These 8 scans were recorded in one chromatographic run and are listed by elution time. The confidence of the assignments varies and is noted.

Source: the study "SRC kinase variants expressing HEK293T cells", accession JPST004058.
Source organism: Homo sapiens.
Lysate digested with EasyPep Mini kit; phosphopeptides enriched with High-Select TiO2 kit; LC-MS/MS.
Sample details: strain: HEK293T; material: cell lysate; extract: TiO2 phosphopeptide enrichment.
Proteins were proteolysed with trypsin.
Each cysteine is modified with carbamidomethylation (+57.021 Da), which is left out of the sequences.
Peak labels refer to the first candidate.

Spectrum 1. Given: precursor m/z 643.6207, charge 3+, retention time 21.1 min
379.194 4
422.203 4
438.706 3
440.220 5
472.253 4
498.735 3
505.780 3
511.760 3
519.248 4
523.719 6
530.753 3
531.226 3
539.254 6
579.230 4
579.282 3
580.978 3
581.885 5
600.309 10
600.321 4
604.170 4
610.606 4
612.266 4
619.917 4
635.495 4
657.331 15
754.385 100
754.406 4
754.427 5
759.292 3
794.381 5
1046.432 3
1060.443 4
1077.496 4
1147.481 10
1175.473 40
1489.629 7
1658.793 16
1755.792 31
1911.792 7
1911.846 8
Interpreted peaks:
* 472.25 = y4+
* 600.31 = y6+ +GA
* 657.33 = y7+ +G
* 754.39 = y8+ +P
* 519.25 = y11++ +PGE
* 1489.63 = y14+ +ERS[Phospho]
* 440.22 = b5+
* 1046.43 = b10+
* 523.72 = b10++
* 1175.47 = b11+ +E
* 422.20 = b5-H2O+
* 794.38 = b8-H3PO4+
* 1077.50 = b11-H3PO4+
* 539.25 = b11-H3PO4++
* 579.23 = b11-H2O++
* 1147.48 = a11+
Interpretation: DGPGLERS[Phospho]PGEPGGAAPER
ID confidence: 90%
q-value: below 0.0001; Protein's organism: Homo sapiens; Neutral mass: 1927.840 Da

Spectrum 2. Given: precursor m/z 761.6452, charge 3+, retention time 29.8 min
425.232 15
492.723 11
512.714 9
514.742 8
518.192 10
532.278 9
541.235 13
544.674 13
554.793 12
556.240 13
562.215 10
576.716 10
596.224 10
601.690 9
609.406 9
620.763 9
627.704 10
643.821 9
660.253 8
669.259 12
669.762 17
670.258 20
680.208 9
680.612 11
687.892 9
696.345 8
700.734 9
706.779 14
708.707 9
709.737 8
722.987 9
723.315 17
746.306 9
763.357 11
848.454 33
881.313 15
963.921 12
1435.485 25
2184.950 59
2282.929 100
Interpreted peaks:
* 848.45 = y7+
* 532.28 = y10++ +SGA
* 696.35 = y14++
* 1435.49 = b14+
* 643.82 = y13-H2O++
* 881.31 = b8-H3PO4+
* 518.19 = b10-H3PO4++
* 601.69 = b11-H2O++
* 669.26 = b14-H3PO4++
* 709.74 = b14-NH3++
* 2282.93 = precursor+
* 669.76 = b14-H3PO4++ iso1
* 670.26 = b14-H3PO4++ iso2
Interpretation: S[Phospho]KS[Phospho]QDADSPGSSGAPENLTFK
ID confidence: 25%
Close rivals: S[Phospho]KSQDADS[Phospho]PGSSGAPENLTFK - 20%; SKS[Phospho]QDADS[Phospho]PGSSGAPENLTFK - 20%; SKSQDADS[Phospho]PGS[Phospho]SGAPENLTFK - 5%
Neutral mass: 2281.914 Da

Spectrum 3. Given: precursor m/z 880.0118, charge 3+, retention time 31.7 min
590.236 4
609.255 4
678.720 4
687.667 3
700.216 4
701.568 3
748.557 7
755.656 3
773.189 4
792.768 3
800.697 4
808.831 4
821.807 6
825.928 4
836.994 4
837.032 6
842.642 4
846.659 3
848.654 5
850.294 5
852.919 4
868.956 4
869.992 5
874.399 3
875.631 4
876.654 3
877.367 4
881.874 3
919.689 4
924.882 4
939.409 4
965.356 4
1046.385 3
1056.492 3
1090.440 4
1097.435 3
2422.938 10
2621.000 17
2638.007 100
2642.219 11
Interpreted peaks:
* 939.41 = y9+
* 1090.44 = y20++
* 2422.94 = y21+ +Y[Phospho]
* 821.81 = b13++
* 2638.01 = precursor+
Interpretation: NTY[Phospho]QGFNGMDRDYGPGSYGGMDR
ID confidence: 50%
Neutral mass: 2637.014 Da

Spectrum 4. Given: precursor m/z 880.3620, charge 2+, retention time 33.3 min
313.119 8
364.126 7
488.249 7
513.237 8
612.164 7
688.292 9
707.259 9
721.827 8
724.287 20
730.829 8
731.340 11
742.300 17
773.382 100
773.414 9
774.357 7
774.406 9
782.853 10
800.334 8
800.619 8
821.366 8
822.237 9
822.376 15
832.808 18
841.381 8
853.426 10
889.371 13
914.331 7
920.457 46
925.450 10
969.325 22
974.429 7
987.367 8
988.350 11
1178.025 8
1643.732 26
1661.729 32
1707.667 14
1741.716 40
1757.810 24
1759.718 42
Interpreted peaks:
* 488.25 = y4+
* 773.38 = y7+ +PTS
* 920.46 = y8+ +F
* 612.16 = b5+
* 730.83 = y13-H3PO4++
* 774.36 = y14-H3PO4++
* 742.30 = b7-H3PO4+
* 889.37 = b8-H3PO4+
* 969.33 = b8-H2O+
* 1759.72 = precursor+
Interpretation: NSS[Phospho]QDDLFPTSDTPR
ID confidence: 65%
Close rivals: NS[Phospho]SQDDLFPTSDTPR - 20%
Protein's organism: Homo sapiens; Neutral mass: 1758.709 Da

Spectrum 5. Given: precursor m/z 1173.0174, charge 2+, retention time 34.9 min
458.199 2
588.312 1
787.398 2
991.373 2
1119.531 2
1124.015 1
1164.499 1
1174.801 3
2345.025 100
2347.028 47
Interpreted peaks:
* 588.31 = y5+
* 787.40 = y7+ +AQ
* 458.20 = b4+
* 1124.02 = precursor-H3PO4++
* 1164.50 = precursor-NH3++
* 2345.03 = precursor+
Interpretation: ADRDESS[Phospho]PYAAMLAAQDVAQR
ID confidence: 25%
Close rivals: ADRDESSPY[Phospho]AAMLAAQDVAQR - 20%; ADRDES[Phospho]SPYAAMLAAQDVAQR - 10%
Neutral mass: 2344.020 Da

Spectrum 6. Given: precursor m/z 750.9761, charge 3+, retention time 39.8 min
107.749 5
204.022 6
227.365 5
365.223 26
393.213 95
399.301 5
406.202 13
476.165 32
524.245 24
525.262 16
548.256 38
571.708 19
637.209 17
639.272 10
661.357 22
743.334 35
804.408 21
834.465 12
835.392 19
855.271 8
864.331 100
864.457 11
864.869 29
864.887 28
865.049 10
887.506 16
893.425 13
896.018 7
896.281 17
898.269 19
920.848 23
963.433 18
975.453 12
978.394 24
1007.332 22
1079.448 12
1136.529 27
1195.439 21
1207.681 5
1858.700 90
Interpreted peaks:
* 637.21 = y4+
* 896.28 = y7+ +DGS
* 1195.44 = y10+ +GLE
* 864.33 = y15++
* 1858.70 = y16+ +M
* 393.21 = b4+
* 524.25 = b5+ +M
* 893.43 = b9+
* 1007.33 = y8-H2O+
* 920.85 = y16-H2O++
Interpretation: [Gln->pyro-Glu]-QPAIMPGQSYGLEDGSCSY[Phospho]K
ID confidence: 90%
Protein's organism: Homo sapiens; Neutral mass: 2249.906 Da

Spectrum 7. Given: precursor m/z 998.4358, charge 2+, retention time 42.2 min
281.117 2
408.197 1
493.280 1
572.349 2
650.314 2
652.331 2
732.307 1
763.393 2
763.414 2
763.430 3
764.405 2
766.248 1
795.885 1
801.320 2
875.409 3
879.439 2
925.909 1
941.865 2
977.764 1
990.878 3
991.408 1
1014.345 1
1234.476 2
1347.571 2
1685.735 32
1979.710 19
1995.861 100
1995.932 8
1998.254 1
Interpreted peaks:
* 875.41 = y8+
* 1685.74 = y14+
* 408.20 = b3+ +FYP
* 650.31 = b5+ +LE
* 763.39 = b6+ +I
* 1995.86 = precursor+
Interpretation: FYPLEIDY[Phospho]GQDEEAVK
ID confidence: 90%
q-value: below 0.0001; Protein's organism: Homo sapiens; Neutral mass: 1994.857 Da

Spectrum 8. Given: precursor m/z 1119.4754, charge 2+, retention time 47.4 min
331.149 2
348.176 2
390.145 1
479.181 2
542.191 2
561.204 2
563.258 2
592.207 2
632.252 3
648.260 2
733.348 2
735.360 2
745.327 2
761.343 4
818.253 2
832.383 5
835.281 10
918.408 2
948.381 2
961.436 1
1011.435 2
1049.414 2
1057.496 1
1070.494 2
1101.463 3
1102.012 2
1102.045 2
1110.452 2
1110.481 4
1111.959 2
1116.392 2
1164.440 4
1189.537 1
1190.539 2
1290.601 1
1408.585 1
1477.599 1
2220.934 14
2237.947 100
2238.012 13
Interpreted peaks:
* 390.15 = y2+ +Y[Phospho]K
* 592.21 = y4+ +DS
* 835.28 = y6+ +NE
* 948.38 = y7+ +L
* 1049.41 = y8+ +T
* 1164.44 = y9+ +D
* 1477.60 = y12+ +AEL
* 648.26 = b6+
* 761.34 = b7+ +I
* 832.38 = b8+ +A
* 961.44 = b9+ +E
* 1189.54 = b11+ +LD
* 1290.60 = b12+ +T
* 818.25 = y6-NH3+
* 1011.44 = y17-NH3++
* 1057.50 = b10-NH3+
* 733.35 = a7+
* 1070.49 = precursor-H3PO4++
* 1110.48 = precursor-H2O++
* 2237.95 = precursor+
Interpretation: QAFDDAIAELDTLNEDSY[Phospho]K
ID confidence: 98%
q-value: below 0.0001; Protein's organism: Homo sapiens; Neutral mass: 2236.936 Da